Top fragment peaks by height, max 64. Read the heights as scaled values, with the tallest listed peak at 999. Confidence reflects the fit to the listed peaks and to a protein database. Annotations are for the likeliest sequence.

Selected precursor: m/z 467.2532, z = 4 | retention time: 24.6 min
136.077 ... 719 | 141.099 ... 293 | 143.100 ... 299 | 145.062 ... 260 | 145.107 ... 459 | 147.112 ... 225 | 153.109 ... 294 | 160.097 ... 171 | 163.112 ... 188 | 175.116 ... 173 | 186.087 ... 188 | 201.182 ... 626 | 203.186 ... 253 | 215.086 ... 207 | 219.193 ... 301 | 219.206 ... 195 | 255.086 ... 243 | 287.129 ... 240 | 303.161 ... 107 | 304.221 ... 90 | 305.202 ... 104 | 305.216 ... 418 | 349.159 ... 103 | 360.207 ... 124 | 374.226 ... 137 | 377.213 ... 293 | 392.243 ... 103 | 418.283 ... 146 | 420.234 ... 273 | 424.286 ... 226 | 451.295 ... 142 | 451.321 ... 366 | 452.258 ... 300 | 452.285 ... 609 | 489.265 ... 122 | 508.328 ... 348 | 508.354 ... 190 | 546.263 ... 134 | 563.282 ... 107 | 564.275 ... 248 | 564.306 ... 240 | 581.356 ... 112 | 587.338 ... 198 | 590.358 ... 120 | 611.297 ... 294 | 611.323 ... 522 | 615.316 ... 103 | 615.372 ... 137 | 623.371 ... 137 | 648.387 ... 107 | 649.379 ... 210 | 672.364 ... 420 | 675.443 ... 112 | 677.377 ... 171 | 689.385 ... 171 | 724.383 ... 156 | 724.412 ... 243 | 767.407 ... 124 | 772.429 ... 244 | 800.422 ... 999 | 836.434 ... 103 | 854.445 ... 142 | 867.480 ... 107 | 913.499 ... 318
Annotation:
mz,ion
451.321,y1 +K(+304.21)
623.371,y3 +DG
767.407,y5 +GS
854.445,y6 +S
452.285,b1 +(+304.21)-F
672.364,b3 +YG
800.422,b4 +Q
913.499,b5 +I
836.434,y6-H2O
424.286,a1
587.338,a2
772.429,a4
136.077,immonium Y
Top hit: (+304.21)-FYGQIVSGSDGK(+304.21), 99%
Protein match: Alpha-1,4 glucan phosphorylase (Ahy_B10g105641, A0A444X8G9) | Protein positions: 280-291 | Precursor neutral mass: 1864.984 Da | Residues the ladder does not order: Y2-G3, G8-S9, D10-G11

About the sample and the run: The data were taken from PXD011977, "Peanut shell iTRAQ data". Sample organism: Arachis hypogaea. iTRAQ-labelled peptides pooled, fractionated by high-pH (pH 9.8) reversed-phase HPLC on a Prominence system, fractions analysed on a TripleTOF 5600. Conditions of this sample: run type: fraction series; material: shell; extract: high-pH reversed-phase peptide fraction; itraq channels: mixed treatment conditions. Digestion was done with trypsin. Spectrometer: TripleTOF 5600.